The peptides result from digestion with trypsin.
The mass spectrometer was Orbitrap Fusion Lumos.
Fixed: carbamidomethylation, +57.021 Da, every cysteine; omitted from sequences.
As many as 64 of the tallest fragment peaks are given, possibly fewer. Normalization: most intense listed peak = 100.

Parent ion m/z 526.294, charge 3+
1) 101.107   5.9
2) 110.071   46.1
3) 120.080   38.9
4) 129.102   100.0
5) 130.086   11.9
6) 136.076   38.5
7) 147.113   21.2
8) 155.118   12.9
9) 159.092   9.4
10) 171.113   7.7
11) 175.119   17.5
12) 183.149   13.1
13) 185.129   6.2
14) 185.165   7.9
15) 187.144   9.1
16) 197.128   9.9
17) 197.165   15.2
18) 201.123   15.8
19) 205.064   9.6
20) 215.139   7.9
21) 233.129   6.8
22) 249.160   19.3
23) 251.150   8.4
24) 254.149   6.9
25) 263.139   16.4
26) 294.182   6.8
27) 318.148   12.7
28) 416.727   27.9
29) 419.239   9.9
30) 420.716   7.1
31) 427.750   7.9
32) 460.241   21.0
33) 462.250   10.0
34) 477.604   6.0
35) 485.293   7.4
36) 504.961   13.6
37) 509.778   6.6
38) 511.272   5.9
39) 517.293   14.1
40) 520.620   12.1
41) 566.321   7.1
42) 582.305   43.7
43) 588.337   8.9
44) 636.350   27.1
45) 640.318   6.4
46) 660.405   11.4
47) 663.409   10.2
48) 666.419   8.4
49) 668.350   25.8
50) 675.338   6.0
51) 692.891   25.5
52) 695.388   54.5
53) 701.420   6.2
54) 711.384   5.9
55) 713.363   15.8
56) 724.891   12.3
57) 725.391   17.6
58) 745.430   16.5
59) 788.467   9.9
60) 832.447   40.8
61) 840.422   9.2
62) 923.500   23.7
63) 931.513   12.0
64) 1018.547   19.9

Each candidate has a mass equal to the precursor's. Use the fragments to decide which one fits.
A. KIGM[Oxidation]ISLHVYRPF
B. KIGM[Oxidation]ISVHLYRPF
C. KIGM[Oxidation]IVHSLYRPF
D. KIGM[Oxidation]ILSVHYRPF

Answer: B, KIGM[Oxidation]ISVHLYRPF. Compare the matched b and y ions: 9 for A, 13 for B, 10 for C and 8 for D.

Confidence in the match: firm
Identified fragments:
101.107,a1
110.071,immonium H
120.080,immonium F
136.076,immonium Y
171.113,int(IG)
201.123,int(IS)
205.064,int(GM[Oxidation])
251.150,int(HL)
263.139,y2
318.148,int(IGM[Oxidation])
416.727,y6++
419.239,y3
504.961,prec-CH4SO+++
509.778,y8++
520.620,prec-NH3+++
566.321,y9++
582.305,y4
636.350,y11-CH4SO++
668.350,y11++
692.891,y12-CH4SO++
695.388,y5
724.891,y12++
725.391,y12++ 13C
745.430,b7
832.447,y6
931.513,y7
1018.547,y8